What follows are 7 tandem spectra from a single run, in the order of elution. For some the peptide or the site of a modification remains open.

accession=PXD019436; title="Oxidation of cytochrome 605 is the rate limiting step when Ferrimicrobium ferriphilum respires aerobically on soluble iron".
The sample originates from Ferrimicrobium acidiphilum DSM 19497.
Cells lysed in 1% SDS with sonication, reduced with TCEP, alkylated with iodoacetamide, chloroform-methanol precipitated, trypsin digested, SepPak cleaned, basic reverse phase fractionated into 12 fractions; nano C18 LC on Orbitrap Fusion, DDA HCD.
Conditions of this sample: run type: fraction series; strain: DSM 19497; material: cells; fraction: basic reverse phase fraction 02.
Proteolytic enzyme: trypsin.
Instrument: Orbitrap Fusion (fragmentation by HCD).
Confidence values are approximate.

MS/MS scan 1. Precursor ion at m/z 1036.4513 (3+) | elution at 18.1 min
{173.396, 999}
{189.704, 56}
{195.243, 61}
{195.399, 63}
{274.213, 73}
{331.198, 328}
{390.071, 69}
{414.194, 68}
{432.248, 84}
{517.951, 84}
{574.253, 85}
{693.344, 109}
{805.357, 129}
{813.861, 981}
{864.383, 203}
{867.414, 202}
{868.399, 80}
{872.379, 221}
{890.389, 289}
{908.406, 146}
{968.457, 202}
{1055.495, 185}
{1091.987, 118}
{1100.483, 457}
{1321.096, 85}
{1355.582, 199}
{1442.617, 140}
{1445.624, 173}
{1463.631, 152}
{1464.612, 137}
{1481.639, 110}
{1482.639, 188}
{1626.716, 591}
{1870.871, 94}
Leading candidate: TSTAAGGSSSTPSNSSTPSSGN(+0.98)QSTSSSSSTPSK
Estimated confidence: weak
Lower-ranked matches: TSTAAGGSSSTPSNSSTPSSGNQ(+0.98)STSSSSSTPSK (weak)
Marked peaks for the leading candidate:
{173.396, 999} (unassigned)
{189.704, 56} (unassigned)
{195.243, 61} (unassigned)
{195.399, 63} (unassigned)
{274.213, 73} (unassigned)
{331.198, 328} (y3)
{390.071, 69} (unassigned)
{414.194, 68} (b5-H2O)
{432.248, 84} (y4)
{517.951, 84} (unassigned)
{574.253, 85} (unassigned)
{693.344, 109} (y7)
{805.357, 129} (y17-NH3++)
{813.861, 981} (y17++)
{864.383, 203} (y18++)
{867.414, 202} (y9)
{868.399, 80} (unassigned)
{872.379, 221} (unassigned)
{890.389, 289} (b11-H2O)
{908.406, 146} (b11)
{968.457, 202} (y10)
{1055.495, 185} (y11)
{1091.987, 118} (unassigned)
{1100.483, 457} (y23++)
{1321.096, 85} (unassigned)
{1355.582, 199} (y14)
{1442.617, 140} (y15)
{1445.624, 173} (unassigned)
{1463.631, 152} (b17-H2O)
{1464.612, 137} (b17-NH3)
{1481.639, 110} (b17)
{1482.639, 188} (b17 13C)
{1626.716, 591} (y17)
{1870.871, 94} (unassigned)

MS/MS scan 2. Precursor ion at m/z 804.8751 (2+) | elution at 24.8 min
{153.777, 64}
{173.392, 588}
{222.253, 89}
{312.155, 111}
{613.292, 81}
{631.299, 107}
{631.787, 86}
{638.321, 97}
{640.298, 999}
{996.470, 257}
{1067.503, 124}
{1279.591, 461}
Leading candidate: LSEPDAGSDVAAM(+15.99)TTK
Estimated confidence: strong
Marked peaks:
{153.777, 64} (unassigned)
{173.392, 588} (unassigned)
{222.253, 89} (unassigned)
{312.155, 111} (b3-H2O)
{613.292, 81} (unassigned)
{631.299, 107} (y13-H2O++)
{631.787, 86} (y13-NH3++)
{638.321, 97} (y6)
{640.298, 999} (y13++)
{996.470, 257} (y10)
{1067.503, 124} (y11)
{1279.591, 461} (y13)

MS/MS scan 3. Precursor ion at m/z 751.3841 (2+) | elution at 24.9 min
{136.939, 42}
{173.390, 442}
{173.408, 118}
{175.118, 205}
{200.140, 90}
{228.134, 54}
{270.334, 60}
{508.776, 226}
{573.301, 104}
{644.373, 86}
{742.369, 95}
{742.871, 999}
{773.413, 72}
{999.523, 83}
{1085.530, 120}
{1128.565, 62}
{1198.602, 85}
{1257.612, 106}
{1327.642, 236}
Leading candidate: NLEESRQ(+0.98)QVIER
Estimated confidence: moderate
Lower-ranked matches: NLEESRQQ(+0.98)VIER (very weak)
Marked peaks for the leading candidate:
{136.939, 42} (unassigned)
{173.390, 442} (unassigned)
{173.408, 118} (unassigned)
{175.118, 205} (y1)
{200.140, 90} (a2)
{228.134, 54} (b2)
{270.334, 60} (unassigned)
{508.776, 226} (y8++)
{573.301, 104} (y9++)
{644.373, 86} (y5)
{742.369, 95} (parent-H2O++)
{742.871, 999} (parent-NH3++)
{773.413, 72} (y6)
{999.523, 83} (y8-NH3)
{1085.530, 120} (b9)
{1128.565, 62} (y9-NH3)
{1198.602, 85} (b10)
{1257.612, 106} (y10-NH3)
{1327.642, 236} (b11)

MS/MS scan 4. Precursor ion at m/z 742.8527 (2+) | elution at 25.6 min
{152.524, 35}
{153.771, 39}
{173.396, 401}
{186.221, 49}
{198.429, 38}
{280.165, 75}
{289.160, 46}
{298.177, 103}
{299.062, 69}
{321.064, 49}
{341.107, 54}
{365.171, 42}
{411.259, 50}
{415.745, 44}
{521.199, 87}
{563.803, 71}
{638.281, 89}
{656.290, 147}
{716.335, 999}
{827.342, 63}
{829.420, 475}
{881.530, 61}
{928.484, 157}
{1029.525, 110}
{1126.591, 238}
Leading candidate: EGGDPTVIPNSEGGR
Estimated confidence: strong
Marked peaks:
{152.524, 35} (unassigned)
{153.771, 39} (unassigned)
{173.396, 401} (unassigned)
{186.221, 49} (unassigned)
{198.429, 38} (unassigned)
{280.165, 75} (int PTV-H2O)
{289.160, 46} (y3)
{298.177, 103} (int PTV)
{299.062, 69} (unassigned)
{321.064, 49} (unassigned)
{341.107, 54} (b4-H2O)
{365.171, 42} (unassigned)
{411.259, 50} (int PTVI)
{415.745, 44} (unassigned)
{521.199, 87} (unassigned)
{563.803, 71} (y11++)
{638.281, 89} (b7-H2O)
{656.290, 147} (b7)
{716.335, 999} (y7)
{827.342, 63} (unassigned)
{829.420, 475} (y8)
{881.530, 61} (unassigned)
{928.484, 157} (y9)
{1029.525, 110} (y10)
{1126.591, 238} (y11)

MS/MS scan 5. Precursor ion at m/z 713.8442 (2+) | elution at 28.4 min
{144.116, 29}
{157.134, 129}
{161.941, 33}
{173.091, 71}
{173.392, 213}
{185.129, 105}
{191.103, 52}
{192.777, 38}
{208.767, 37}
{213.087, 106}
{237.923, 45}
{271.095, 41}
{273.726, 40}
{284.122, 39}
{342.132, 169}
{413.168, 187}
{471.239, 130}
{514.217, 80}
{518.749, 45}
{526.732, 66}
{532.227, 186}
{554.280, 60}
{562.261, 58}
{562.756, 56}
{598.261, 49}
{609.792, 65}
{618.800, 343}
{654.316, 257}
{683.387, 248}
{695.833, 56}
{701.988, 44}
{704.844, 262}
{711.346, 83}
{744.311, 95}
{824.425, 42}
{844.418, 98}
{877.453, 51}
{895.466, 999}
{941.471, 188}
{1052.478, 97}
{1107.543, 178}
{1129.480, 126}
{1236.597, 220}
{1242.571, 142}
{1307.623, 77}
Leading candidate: ALLDRNPDPDEAT
Estimated confidence: very strong
Marked peaks:
{144.116, 29} (unassigned)
{157.134, 129} (a2)
{161.941, 33} (unassigned)
{173.091, 71} (y2-H2O)
{173.392, 213} (unassigned)
{185.129, 105} (b2)
{191.103, 52} (y2)
{192.777, 38} (unassigned)
{208.767, 37} (unassigned)
{213.087, 106} (int PD)
{237.923, 45} (unassigned)
{271.095, 41} (unassigned)
{273.726, 40} (unassigned)
{284.122, 39} (unassigned)
{342.132, 169} (int PDE)
{413.168, 187} (int PDEA)
{471.239, 130} (unassigned)
{514.217, 80} (y5-H2O)
{518.749, 45} (unassigned)
{526.732, 66} (unassigned)
{532.227, 186} (y5)
{554.280, 60} (b10++)
{562.261, 58} (unassigned)
{562.756, 56} (unassigned)
{598.261, 49} (unassigned)
{609.792, 65} (b11-H2O++)
{618.800, 343} (b11++)
{654.316, 257} (b12++)
{683.387, 248} (b6)
{695.833, 56} (unassigned)
{701.988, 44} (unassigned)
{704.844, 262} (parent-H2O++)
{711.346, 83} (unassigned)
{744.311, 95} (y7)
{824.425, 42} (unassigned)
{844.418, 98} (unassigned)
{877.453, 51} (b8-H2O)
{895.466, 999} (b8)
{941.471, 188} (unassigned)
{1052.478, 97} (unassigned)
{1107.543, 178} (b10)
{1129.480, 126} (y10)
{1236.597, 220} (b11)
{1242.571, 142} (y11)
{1307.623, 77} (b12)

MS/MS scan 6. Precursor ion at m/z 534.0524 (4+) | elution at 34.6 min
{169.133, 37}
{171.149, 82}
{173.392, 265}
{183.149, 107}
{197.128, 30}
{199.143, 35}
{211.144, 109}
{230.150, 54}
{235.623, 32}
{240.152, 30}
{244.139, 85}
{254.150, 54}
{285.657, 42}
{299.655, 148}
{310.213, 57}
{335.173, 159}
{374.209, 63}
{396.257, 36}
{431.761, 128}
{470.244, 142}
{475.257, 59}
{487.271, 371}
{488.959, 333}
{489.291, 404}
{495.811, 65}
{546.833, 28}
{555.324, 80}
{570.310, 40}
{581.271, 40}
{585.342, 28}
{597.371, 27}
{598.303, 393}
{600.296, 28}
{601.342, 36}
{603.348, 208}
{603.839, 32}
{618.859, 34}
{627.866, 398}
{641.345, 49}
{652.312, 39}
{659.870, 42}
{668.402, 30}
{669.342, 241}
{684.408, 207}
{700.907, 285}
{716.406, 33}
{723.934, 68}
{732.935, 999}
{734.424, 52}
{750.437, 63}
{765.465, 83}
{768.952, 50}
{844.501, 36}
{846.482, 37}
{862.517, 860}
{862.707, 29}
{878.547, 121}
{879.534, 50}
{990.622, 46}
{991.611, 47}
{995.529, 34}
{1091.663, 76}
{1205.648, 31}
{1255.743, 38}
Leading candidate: PVLC(+57.02)QAPLYTKPPASLHLK
Estimated confidence: very strong
Marked peaks:
{169.133, 37} (a2)
{171.149, 82} (unassigned)
{173.392, 265} (unassigned)
{183.149, 107} (int PL-CO)
{197.128, 30} (b2)
{199.143, 35} (unassigned)
{211.144, 109} (int PL)
{230.150, 54} (int TK)
{235.623, 32} (unassigned)
{240.152, 30} (unassigned)
{244.139, 85} (unassigned)
{254.150, 54} (unassigned)
{285.657, 42} (unassigned)
{299.655, 148} (unassigned)
{310.213, 57} (b3)
{335.173, 159} (unassigned)
{374.209, 63} (int PLY)
{396.257, 36} (unassigned)
{431.761, 128} (y8++)
{470.244, 142} (b4)
{475.257, 59} (int PLYT)
{487.271, 371} (unassigned)
{488.959, 333} (y13+++)
{489.291, 404} (y13+++ 13C)
{495.811, 65} (y9++)
{546.833, 28} (unassigned)
{555.324, 80} (y15+++)
{570.310, 40} (a5)
{581.271, 40} (b5-NH3)
{585.342, 28} (unassigned)
{597.371, 27} (y5)
{598.303, 393} (b5)
{600.296, 28} (unassigned)
{601.342, 36} (unassigned)
{603.348, 208} (int PLYTK)
{603.839, 32} (unassigned)
{618.859, 34} (y11-H2O++)
{627.866, 398} (y11++)
{641.345, 49} (a6)
{652.312, 39} (b6-NH3)
{659.870, 42} (unassigned)
{668.402, 30} (unassigned)
{669.342, 241} (b6)
{684.408, 207} (y12++)
{700.907, 285} (unassigned)
{716.406, 33} (unassigned)
{723.934, 68} (y13-H2O++)
{732.935, 999} (y13++)
{734.424, 52} (unassigned)
{750.437, 63} (unassigned)
{765.465, 83} (y7)
{768.952, 50} (unassigned)
{844.501, 36} (y8-H2O)
{846.482, 37} (unassigned)
{862.517, 860} (y8)
{862.707, 29} (unassigned)
{878.547, 121} (unassigned)
{879.534, 50} (unassigned)
{990.622, 46} (unassigned)
{991.611, 47} (unassigned)
{995.529, 34} (unassigned)
{1091.663, 76} (y10)
{1205.648, 31} (unassigned)
{1255.743, 38} (unassigned)

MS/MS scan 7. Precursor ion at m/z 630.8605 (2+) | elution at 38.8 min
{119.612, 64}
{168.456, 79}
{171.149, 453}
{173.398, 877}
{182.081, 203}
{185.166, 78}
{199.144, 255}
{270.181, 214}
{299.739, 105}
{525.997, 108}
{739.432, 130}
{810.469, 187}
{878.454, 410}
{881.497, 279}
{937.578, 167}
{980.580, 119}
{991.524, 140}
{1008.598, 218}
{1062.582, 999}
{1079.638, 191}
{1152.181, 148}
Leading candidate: VVAIGRPLMAAY
Estimated confidence: very strong
Marked peaks:
{119.612, 64} (unassigned)
{168.456, 79} (unassigned)
{171.149, 453} (a2)
{173.398, 877} (unassigned)
{182.081, 203} (y1)
{185.166, 78} (unassigned)
{199.144, 255} (b2)
{270.181, 214} (b3)
{299.739, 105} (unassigned)
{525.997, 108} (unassigned)
{739.432, 130} (unassigned)
{810.469, 187} (unassigned)
{878.454, 410} (y8)
{881.497, 279} (unassigned)
{937.578, 167} (b9)
{980.580, 119} (unassigned)
{991.524, 140} (y9)
{1008.598, 218} (b10)
{1062.582, 999} (y10)
{1079.638, 191} (b11)
{1152.181, 148} (unassigned)